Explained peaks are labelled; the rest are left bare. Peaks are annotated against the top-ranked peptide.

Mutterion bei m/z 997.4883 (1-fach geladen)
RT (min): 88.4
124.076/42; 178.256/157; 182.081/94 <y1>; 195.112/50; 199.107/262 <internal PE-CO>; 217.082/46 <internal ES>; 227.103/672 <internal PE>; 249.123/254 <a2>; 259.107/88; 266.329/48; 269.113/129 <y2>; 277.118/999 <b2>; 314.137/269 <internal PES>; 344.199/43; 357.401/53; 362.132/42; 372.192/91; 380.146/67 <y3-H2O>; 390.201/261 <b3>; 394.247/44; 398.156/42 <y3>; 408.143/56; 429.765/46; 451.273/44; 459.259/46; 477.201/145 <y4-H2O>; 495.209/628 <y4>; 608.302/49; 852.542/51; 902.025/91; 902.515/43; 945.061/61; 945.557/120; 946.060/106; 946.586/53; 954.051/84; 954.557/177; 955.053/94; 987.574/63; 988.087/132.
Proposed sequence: EFIIPESY 99%
Theoretical neutral mass: 996.4804 Da | Precursor mass error: +0.6 ppm | Matched intensity: 66% | Bond coverage: 6 of 7 | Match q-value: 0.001 | Source protein: Transcriptional regulator Kaiso (ZBTB33, Q86T24) | Location: 665-672 | Organism: Homo sapiens | Order taken from the database: E1-F2

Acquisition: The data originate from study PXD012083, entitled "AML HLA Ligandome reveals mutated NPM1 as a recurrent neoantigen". The origin of the sample is Homo sapiens. Recorded for this sample: clinical group: acute myeloid leukemia; extract: HLA-bound peptides (immunoprecipitation). The peptides were not produced by a protease digestion step. Fragmentation used: HCD.